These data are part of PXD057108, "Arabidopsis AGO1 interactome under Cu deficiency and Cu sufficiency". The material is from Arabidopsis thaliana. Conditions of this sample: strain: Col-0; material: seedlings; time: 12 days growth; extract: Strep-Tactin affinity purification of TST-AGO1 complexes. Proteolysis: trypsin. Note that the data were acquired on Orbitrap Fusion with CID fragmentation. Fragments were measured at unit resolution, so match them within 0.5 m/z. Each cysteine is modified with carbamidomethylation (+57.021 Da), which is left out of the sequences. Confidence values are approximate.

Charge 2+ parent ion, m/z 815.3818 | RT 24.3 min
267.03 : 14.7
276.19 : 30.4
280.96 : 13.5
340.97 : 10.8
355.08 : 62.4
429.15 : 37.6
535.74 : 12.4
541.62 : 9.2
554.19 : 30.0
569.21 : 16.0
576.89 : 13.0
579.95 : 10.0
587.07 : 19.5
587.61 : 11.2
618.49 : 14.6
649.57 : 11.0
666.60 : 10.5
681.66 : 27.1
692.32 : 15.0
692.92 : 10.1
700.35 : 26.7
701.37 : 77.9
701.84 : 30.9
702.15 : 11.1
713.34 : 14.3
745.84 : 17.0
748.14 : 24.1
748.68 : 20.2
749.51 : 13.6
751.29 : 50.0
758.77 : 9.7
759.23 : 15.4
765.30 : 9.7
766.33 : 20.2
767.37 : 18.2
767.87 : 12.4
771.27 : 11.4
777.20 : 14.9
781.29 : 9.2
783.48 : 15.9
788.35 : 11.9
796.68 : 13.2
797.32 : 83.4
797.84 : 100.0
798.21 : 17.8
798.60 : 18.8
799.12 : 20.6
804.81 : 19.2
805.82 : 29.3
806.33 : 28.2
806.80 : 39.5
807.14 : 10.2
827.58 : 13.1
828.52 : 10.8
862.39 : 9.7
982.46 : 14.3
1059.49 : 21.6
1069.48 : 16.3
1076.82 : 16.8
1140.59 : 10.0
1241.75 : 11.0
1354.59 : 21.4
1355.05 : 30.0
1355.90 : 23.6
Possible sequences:
- KPYTNGSNVDYDTR [0.99]
Molecular formula: C69H104N20O26
Calculated monoisotopic mass: 1628.7431 Da
Mass error: +3.7 ppm
Cleavages seen: 5 of 13
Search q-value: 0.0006
Order not shown by the fragments: K1-Y3, N5-N8, V9-D10, Y11-D12, T13-R14
Assignments:
267.03 : 14.7 ?
276.19 : 30.4 y2
280.96 : 13.5 ?
340.97 : 10.8 ?
355.08 : 62.4 ?
429.15 : 37.6 ?
535.74 : 12.4 ?
541.62 : 9.2 ?
554.19 : 30.0 y4
569.21 : 16.0 ?
576.89 : 13.0 ?
579.95 : 10.0 ?
587.07 : 19.5 ?
587.61 : 11.2 ?
618.49 : 14.6 ?
649.57 : 11.0 ?
666.60 : 10.5 ?
681.66 : 27.1 ?
692.32 : 15.0 ?
692.92 : 10.1 ?
700.35 : 26.7 ?
701.37 : 77.9 ?
701.84 : 30.9 ?
702.15 : 11.1 ?
713.34 : 14.3 ?
745.84 : 17.0 ?
748.14 : 24.1 ?
748.68 : 20.2 ?
749.51 : 13.6 ?
751.29 : 50.0 y13++ or y6-NH3
758.77 : 9.7 ?
759.23 : 15.4 ?
765.30 : 9.7 ?
766.33 : 20.2 ?
767.37 : 18.2 ?
767.87 : 12.4 ?
771.27 : 11.4 ?
777.20 : 14.9 ?
781.29 : 9.2 ?
783.48 : 15.9 ?
788.35 : 11.9 ?
796.68 : 13.2 ?
797.32 : 83.4 ?
797.84 : 100.0 ?
798.21 : 17.8 ?
798.60 : 18.8 ?
799.12 : 20.6 ?
804.81 : 19.2 ?
805.82 : 29.3 ?
806.33 : 28.2 ?
806.80 : 39.5 parent-H2O++
807.14 : 10.2 ?
827.58 : 13.1 ?
828.52 : 10.8 ?
862.39 : 9.7 b8
982.46 : 14.3 ?
1059.49 : 21.6 b10-NH3
1069.48 : 16.3 ?
1076.82 : 16.8 ?
1140.59 : 10.0 y10
1241.75 : 11.0 y11
1354.59 : 21.4 b12
1355.05 : 30.0 ?
1355.90 : 23.6 ?